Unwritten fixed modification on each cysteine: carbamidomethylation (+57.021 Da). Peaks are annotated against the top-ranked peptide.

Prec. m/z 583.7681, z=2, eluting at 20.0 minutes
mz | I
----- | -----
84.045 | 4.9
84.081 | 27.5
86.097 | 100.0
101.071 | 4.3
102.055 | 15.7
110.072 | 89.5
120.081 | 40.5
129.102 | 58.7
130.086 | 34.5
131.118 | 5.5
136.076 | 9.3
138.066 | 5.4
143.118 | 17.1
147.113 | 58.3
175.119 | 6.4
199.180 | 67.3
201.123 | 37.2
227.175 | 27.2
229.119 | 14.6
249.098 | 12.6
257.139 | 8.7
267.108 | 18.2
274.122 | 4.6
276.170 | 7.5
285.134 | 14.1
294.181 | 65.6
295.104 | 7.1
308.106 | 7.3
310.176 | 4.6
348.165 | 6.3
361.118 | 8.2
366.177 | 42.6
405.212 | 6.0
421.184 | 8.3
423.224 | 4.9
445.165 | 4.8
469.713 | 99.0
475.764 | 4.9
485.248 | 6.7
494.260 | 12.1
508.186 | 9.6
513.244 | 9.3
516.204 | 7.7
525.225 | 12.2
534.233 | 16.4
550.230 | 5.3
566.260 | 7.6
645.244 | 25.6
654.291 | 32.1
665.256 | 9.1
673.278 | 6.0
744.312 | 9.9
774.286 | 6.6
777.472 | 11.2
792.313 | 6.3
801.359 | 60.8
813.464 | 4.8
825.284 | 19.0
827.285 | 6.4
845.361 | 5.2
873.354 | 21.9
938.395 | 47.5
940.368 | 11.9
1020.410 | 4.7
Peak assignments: imm E-H2O = 84.05; imm K-NH3 = 84.08; imm E = 102.06; imm H = 110.07; imm F = 120.08; y1-H2O = 129.10; y1-NH3 = 130.09; y1 = 147.11; a2 = 201.12; b2 = 229.12; internal-EH-H2O = 249.10; internal-HF-CO = 257.14; internal-EH = 267.11; y2-H2O = 276.17; internal-HF = 285.13; y2 = 294.18; internal-FC = 308.11; b3-H2O = 348.17; internal-CAE = 361.12; b3 = 366.18; y3-H2O = 405.21; y3 = 423.22; internal-HFC = 445.17; y7²⁺ = 469.71; a4 = 485.25; y4 = 494.26; internal-FCAE = 508.19; b4 = 513.24; internal-HFCA = 516.20; y8-H2O²⁺ = 525.23; y8²⁺ = 534.23; y5 = 654.29; b5 = 673.28; b6 = 744.31; y6 = 801.36; a7 = 845.36; b7 = 873.35
Ranked matches:
  VEHFCAEFK 0.99
PTMs: only the fixed ones
Formula: C53H75N13O15S
Calculated monoisotopic mass: 1165.5226 Da
Precursor error: -0.8 ppm
Explained intensity: 67%
Backbone bonds with an ion: 8 of 8
Protein: Heat shock protein 105 kDa (HSPH1, Q92598)
Location: 241-249
Taxon: Homo sapiens
Precursor neutral mass: 1165.522 Da
Residues the ladder does not order: none

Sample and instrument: Organism: Homo sapiens. MS2 fragmentation method: HCD.